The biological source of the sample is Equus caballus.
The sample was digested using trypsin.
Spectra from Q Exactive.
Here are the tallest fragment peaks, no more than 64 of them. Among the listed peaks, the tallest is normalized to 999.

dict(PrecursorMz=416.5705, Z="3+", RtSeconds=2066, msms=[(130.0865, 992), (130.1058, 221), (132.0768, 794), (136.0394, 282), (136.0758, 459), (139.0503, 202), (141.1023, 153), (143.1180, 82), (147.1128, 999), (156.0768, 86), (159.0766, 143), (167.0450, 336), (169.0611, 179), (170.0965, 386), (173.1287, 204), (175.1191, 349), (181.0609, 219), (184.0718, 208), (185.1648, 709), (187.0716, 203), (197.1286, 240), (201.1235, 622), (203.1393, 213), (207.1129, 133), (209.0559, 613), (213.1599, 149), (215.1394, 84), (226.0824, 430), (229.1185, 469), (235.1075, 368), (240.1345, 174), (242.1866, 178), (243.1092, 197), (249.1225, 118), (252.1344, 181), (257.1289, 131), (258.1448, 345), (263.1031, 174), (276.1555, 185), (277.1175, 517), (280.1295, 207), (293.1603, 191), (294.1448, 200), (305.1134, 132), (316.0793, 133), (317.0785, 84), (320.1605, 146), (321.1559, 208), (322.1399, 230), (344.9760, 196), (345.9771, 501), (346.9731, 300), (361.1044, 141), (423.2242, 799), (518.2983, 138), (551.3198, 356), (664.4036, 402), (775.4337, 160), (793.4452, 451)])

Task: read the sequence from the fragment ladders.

The precursor ion (m/z 416.5705, charge 3+) has a neutral mass of 1246.690 Da.

y ladder as read from the C-terminus, with water plus a proton (19.018) as the base:
y1 147.1128: +128.0950 = K
y2 276.1555: +129.0427 = E
y3 423.2242: +147.0687 = F
y4 551.3198: +128.0956 = K
y5 664.4036: +113.0838 = L/I
y6 793.4452: +129.0416 = E
End of the y ladder to MH+: 454.25 = unidentified residues

So far the sequence reads [gap 454.25]ELKFEK, with masses in place of the unread parts. Mass does not tell L from I, so L stands for either.

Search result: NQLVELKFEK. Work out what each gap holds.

454.25 = NQLV (calculated 454.254)
Total: 1246.692 Da calculated, 1246.690 Da from the precursor.

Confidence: near certain, 99%
Fragment ions: [(130.09, "y1-17"), (147.11, "y1"), (226.08, "b2-17"), (243.11, "b2"), (258.14, "y2-18"), (276.16, "y2"), (423.22, "y3"), (518.30, "internal-ELKF"), (551.32, "y4"), (664.40, "y5"), (775.43, "y6-18"), (793.45, "y6")]